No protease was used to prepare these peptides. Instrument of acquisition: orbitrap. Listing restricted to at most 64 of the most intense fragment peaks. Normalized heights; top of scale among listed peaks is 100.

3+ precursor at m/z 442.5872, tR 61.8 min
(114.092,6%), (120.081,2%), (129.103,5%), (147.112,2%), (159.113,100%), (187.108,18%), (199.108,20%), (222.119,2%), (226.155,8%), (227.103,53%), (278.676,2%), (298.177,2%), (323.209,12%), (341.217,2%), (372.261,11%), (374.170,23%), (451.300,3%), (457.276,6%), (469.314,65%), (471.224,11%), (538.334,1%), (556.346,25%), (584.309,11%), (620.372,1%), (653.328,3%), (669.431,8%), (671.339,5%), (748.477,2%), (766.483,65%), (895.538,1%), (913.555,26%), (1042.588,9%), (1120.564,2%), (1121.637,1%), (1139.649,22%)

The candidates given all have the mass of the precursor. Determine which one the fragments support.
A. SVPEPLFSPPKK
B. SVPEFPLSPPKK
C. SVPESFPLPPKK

B, i.e. SVPEFPLSPPKK.

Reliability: secure, 99%
Ion assignments:
mz,ion
120.081,immonium F
129.103,y1-H2O
147.112,y1
159.113,a2
187.108,b2
199.108,internal-PE-CO
226.155,internal-PK
227.103,internal-PE
278.676,y5^2
298.177,internal-PLS
323.209,internal-PPK
372.261,y3
374.170,internal-PEF
451.300,y4-H2O
457.276,y8^2
469.314,y4
471.224,internal-PEFP
538.334,y5-H2O
556.346,y5
584.309,internal-PEFPL
669.431,y6
671.339,internal-PEFPLS
748.477,y7-H2O
766.483,y7
895.538,y8-H2O
913.555,y8
1042.588,y9
1121.637,y10-H2O
1139.649,y10